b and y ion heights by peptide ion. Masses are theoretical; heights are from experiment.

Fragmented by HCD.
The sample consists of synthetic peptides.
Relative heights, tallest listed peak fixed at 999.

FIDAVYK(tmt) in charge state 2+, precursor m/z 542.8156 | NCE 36
261.1598 170 (b2)
376.1867 330 (b3)
376.2757 350 (y1)
447.2238 50 (b4)
539.3391 999 (y2)
638.4075 290 (y3)
709.4446 220 (y4)
824.4716 519 (y5)

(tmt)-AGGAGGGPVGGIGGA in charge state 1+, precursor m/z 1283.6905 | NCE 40
301.2073 390 (b1)
358.2288 260 (b2)
415.2502 579 (b3)
486.2874 370 (b4)
543.3088 370 (b5)
600.3303 649 (b6)
657.3517 999 (b7)
754.4045 120 (b8)
853.4730 110 (b9)
910.4944 160 (b10)
967.5159 110 (b11)

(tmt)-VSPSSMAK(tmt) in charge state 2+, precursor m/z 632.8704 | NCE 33
329.2386 999 (b1)
376.2757 285 (y1)
416.2707 856 (b2)
447.3128 285 (y2)
849.4702 571 (y6)
936.5022 571 (y7)

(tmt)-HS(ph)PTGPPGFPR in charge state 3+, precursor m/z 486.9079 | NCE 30
175.1190 120 (y1)
267.6174 40 (b2²⁺)
272.1717 50 (y2)
287.1608 120 (y5²⁺)
335.6872 609 (y6²⁺)
364.1979 40 (y7²⁺)
366.6676 40 (b4²⁺)
367.2291 100 (b1)
395.1783 60 (b5²⁺)
419.2401 30 (y3)
443.7047 60 (b6²⁺)
463.2481 70 (y9²⁺)
476.2616 130 (y4)
534.2275 60 (b2)
573.3143 999 (y5)
670.3671 280 (y6)
727.3886 330 (y7)
789.3494 70 (b5)
828.4363 50 (y8)
925.4890 10 (y9)

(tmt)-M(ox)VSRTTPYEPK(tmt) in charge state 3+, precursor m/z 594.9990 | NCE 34
237.1679 100 (y2²⁺)
360.2072 70 (b4²⁺)
376.2757 100 (y1)
377.2056 30 (b1)
410.7310 50 (b5²⁺)
431.7472 160 (y5²⁺)
461.2549 80 (b6²⁺)
473.3285 999 (y2)
476.2740 30 (b2)
482.2711 20 (y6²⁺)
563.3060 70 (b3)
591.3129 70 (b8²⁺)
602.3711 150 (y3)
610.8455 70 (y8²⁺)
654.3615 50 (y9²⁺)
655.8342 230 (b9²⁺)
703.8957 180 (y10²⁺)
765.4344 60 (y4)
862.4872 200 (y5)
963.5349 30 (y6)
1064.5825 20 (y7)

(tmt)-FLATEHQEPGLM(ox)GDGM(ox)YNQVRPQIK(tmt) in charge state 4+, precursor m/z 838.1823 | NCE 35
357.7392 10 (y4²⁺)
376.2757 210 (y1)
377.2386 140 (b1)
435.7898 20 (y5²⁺)
464.7581 320 (b6²⁺)
485.3240 40 (y6²⁺)
489.3598 60 (y2)
490.3227 200 (b2)
528.7874 420 (b7²⁺)
549.3533 30 (y7²⁺)
561.3598 250 (b3)
584.3084 20 (y13³⁺)
593.3087 250 (b8²⁺)
606.3747 60 (y8²⁺)
617.4184 20 (y3)
662.4075 300 (b4)
670.3458 40 (b10²⁺)
687.9064 80 (y9²⁺)
714.4711 300 (y4)
722.3730 50 (y17³⁺)
726.8879 30 (b11²⁺)
789.9348 90 (y11²⁺)
791.4501 999 (b5)
847.4483 20 (y12²⁺)
870.5723 50 (y5)
875.9590 70 (y13²⁺)
928.5090 260 (b6)
949.4767 20 (y14²⁺)
969.6407 20 (y6)
1056.5675 100 (b7)
1097.6992 20 (y7)
1185.6101 120 (b8)
1211.7422 30 (y8)
1374.8055 20 (y9)